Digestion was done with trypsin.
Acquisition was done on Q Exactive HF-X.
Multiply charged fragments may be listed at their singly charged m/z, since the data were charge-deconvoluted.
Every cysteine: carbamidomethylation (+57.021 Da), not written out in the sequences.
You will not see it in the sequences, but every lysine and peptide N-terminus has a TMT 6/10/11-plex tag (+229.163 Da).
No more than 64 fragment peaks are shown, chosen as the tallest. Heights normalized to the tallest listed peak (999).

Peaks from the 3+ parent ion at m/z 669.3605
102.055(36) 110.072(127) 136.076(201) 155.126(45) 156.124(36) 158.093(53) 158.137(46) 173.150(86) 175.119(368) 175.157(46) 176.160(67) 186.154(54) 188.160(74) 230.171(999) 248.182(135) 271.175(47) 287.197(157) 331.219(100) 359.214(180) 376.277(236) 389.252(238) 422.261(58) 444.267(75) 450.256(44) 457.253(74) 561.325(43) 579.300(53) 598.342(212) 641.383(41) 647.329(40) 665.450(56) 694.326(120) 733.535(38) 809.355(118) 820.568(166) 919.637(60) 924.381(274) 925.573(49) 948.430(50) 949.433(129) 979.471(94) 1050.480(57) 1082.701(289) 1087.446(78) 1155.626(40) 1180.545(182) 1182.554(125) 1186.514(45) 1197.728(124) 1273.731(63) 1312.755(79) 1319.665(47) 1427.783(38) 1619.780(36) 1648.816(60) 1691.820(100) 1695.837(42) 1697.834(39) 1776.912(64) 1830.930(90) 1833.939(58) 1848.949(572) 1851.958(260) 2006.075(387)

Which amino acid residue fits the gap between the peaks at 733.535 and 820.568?
Gap of 87.033 observed, consistent with residue mass 87.032 for serine (S).

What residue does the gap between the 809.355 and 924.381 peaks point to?
Difference 115.026, in line with aspartate (D) (residue mass 115.027).

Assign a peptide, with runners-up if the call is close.
GYEDDDYVSKK
Estimated confidence: 99%
Alternatives: none found

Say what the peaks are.
immonium E at 102.055, immonium Y at 136.076, whole tag at 230.171, y1 at 376.277, a2 at 422.261, b2 at 450.256, b3 at 579.300, b4 at 694.326, y2 at 733.535, b5 at 809.355, y3 at 820.568, y4 at 919.637, b6 at 924.381, y5 at 1082.701, b7 at 1087.446, b8 at 1186.514, y6 at 1197.728, y7 at 1312.755, y8 at 1427.783, parent at 2006.075

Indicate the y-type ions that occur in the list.
y1, y2, y3, y4, y5, y6, y7 and y8.

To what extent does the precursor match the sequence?
Since the calculated m/z is 669.3610, the error works out to -0.8 ppm.